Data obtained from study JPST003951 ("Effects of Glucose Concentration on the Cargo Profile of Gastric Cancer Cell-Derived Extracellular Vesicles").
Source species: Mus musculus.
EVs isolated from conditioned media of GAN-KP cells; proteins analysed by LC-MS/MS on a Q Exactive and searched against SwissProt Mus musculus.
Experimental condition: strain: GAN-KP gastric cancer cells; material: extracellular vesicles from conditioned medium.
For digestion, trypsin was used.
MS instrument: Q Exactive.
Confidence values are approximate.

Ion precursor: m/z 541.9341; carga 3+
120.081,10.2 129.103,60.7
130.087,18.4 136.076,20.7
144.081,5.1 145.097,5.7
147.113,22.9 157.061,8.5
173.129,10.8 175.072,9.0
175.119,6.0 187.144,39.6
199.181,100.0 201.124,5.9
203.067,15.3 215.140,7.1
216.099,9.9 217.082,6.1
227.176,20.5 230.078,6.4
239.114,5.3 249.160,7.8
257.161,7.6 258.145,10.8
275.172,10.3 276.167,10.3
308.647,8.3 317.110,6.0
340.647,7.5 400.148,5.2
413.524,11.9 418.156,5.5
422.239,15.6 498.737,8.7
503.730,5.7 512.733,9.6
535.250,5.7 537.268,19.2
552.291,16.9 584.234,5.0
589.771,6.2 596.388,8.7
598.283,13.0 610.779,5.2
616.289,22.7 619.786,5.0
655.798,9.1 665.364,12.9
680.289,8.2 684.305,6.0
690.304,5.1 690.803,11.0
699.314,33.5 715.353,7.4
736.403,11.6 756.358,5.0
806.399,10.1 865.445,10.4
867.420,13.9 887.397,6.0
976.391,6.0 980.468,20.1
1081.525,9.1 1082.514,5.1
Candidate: LLSDNTDEAKDFQK (0.99)
Modifications: none | Chemical formula: C69H110N18O27 | Theoretical neutral mass: 1622.7788 Da | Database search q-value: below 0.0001 | Taxon: Mus musculus | Neutral mass: 1622.780 Da | Order not fixed by the main ion series: none
What each peak is:
120.081,10.2[imm F] 129.103,60.7[y1-H2O]
130.087,18.4[y1-NH3] 136.076,20.7[?]
144.081,5.1[?] 145.097,5.7[?]
147.113,22.9[y1] 157.061,8.5[?]
173.129,10.8[LS-CO internal] 175.072,9.0[SD-CO internal]
175.119,6.0[?] 187.144,39.6[?]
199.181,100.0[a2] 201.124,5.9[LS internal]
203.067,15.3[SD internal] 215.140,7.1[?]
216.099,9.9[NT internal] 217.082,6.1[TD internal]
227.176,20.5[b2] 230.078,6.4[DN internal]
239.114,5.3[?] 249.160,7.8[?]
257.161,7.6[y2-H2O] 258.145,10.8[y2-NH3]
275.172,10.3[y2] 276.167,10.3[?]
308.647,8.3[?] 317.110,6.0[SDN internal]
340.647,7.5[?] 400.148,5.2[?]
413.524,11.9[?] 418.156,5.5[SDNT internal]
422.239,15.6[y3] 498.737,8.7[?]
503.730,5.7[?] 512.733,9.6[?]
535.250,5.7[?] 537.268,19.2[y4]
552.291,16.9[?] 584.234,5.0[?]
589.771,6.2[y10-NH3(2+)] 596.388,8.7[?]
598.283,13.0[y10(2+)] 610.779,5.2[?]
616.289,22.7[?] 619.786,5.0[?]
655.798,9.1[y11(2+)] 665.364,12.9[y5]
680.289,8.2[?] 684.305,6.0[?]
690.304,5.1[y12-H2O(2+)] 690.803,11.0[y12-NH3(2+)]
699.314,33.5[y12(2+)] 715.353,7.4[?]
736.403,11.6[y6] 756.358,5.0[?]
806.399,10.1[?] 865.445,10.4[y7]
867.420,13.9[?] 887.397,6.0[?]
976.391,6.0[?] 980.468,20.1[y8]
1081.525,9.1[y9] 1082.514,5.1[?]